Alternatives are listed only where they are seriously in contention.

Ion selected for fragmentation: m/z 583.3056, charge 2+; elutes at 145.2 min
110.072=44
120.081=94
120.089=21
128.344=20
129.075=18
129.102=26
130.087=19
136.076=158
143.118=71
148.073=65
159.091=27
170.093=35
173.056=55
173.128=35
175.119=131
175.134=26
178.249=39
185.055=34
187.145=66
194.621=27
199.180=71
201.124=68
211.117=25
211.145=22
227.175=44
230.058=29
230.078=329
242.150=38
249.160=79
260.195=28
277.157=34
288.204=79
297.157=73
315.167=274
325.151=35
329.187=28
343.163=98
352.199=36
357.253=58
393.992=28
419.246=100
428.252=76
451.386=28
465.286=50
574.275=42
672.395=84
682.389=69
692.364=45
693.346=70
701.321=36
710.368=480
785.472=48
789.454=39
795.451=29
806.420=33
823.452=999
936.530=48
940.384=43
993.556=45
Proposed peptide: N(+0.98)GGILQYMIR - very strong
Modified residues: deamidation on N1; Formula: C51H84N14O15S; Share of listed intensity explained: 64%; Bonds covered: 7 of 9; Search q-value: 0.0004; From protein: Cytoplasmic aconitate hydratase (aco-1, Q23500); Protein positions: 874-883; Measured neutral mass: 1164.597 Da; Stretches of unproven order: N1-G2, Q6-Y7
What each peak is: 175.12 is y1, 288.20 is y2, 419.25 is y3, 710.37 is y5, 823.45 is y6, 936.53 is y7, 993.56 is y8, 173.06 is b2, 230.08 is b3, 343.16 is b4, 693.35 is y5-NH3, 806.42 is y6-NH3, 325.15 is b4-H2O, 315.17 is a4, 199.18 is internal-IL-CO, 227.18 is internal-IL, 242.15 is internal-LQ, 136.08 is imm Y

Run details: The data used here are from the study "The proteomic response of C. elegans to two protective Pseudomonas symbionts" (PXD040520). Species of origin: Caenorhabditis elegans. Conditions of this sample: material: whole body; genotype: wild type; treatment: Pseudomonas lurida MYb11; time: 12 h post L4 (young adult); medium: peptone-free medium plates. Digested with trypsin. Peptides were fragmented with HCD and the spectra were recorded on Orbitrap Fusion Lumos.